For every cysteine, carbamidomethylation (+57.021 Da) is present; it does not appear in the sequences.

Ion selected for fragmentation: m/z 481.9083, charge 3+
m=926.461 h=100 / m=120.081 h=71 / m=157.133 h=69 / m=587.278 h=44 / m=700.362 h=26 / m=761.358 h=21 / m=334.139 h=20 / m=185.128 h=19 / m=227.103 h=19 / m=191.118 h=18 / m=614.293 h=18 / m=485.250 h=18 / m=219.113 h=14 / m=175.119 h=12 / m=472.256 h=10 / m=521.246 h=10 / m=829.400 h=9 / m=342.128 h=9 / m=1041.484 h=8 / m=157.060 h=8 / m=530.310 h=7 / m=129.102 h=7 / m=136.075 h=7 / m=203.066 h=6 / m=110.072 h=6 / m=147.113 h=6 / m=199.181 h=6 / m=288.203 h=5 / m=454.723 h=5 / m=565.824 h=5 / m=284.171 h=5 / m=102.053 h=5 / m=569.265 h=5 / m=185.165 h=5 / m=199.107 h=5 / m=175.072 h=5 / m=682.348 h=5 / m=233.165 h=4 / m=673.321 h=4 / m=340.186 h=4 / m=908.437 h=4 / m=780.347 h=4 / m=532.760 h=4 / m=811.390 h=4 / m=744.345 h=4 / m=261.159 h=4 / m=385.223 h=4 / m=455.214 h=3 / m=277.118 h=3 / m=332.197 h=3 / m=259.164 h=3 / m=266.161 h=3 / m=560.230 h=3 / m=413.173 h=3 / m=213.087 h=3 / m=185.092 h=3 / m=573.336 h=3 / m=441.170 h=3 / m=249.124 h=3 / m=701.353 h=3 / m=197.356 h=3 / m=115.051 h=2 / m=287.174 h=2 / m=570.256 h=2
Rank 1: ALFADPEIN[+0.9840]STHK, 0.99
PTMs: deamidation on N9 | Calculated monoisotopic mass: 1442.7042 Da | Intensity explained: 77% | Cleavages seen: 11 of 12 | Protein: Threonine synthase (SMACR_08873, A0A8S8ZFR0) | Order taken from the database: A1-L2
Annotation:
  110.07 imm H
  120.08 imm F
  129.10 y1-H2O
  147.11 y1
  157.13 a2
  175.07 internal N[+0.9840]S-CO
  185.09 internal DP-CO
  185.13 b2
  191.12 internal FA-CO
  199.11 internal PE-CO
  203.07 internal N[+0.9840]S
  213.09 internal DP
  219.11 internal FA
  227.10 internal PE
  233.17 internal LF-CO
  261.16 internal LF
  266.16 y2-H2O
  284.17 y2
  332.20 b3
  334.14 internal FAD
  340.19 internal PEI
  342.13 internal DPE
  385.22 y3
  441.17 internal N[+0.9840]STH
  454.72 y8-H2O^2
  455.21 y8-NH3^2
  472.26 y4
  521.25 y9^2
  569.27 y5-H2O
  570.26 y5-NH3
  587.28 y5
  682.35 y6-H2O
  700.36 y6
  811.39 y7-H2O
  829.40 y7
  908.44 y8-H2O
  926.46 y8
  1041.48 y9

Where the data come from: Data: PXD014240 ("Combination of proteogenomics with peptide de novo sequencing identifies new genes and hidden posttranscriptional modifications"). Sample: Sordaria macrospora. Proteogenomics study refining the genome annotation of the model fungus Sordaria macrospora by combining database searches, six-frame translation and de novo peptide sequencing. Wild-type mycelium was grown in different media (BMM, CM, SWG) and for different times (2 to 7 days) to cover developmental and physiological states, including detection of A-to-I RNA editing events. Experimental condition: strain: R19027 (wild type); genotype: wild type; genome: PRJNA391581; material: mycelium; time: 7 days; medium: BMM liquid medium; method: trypsin digestion, pH 8. Enzyme: trypsin.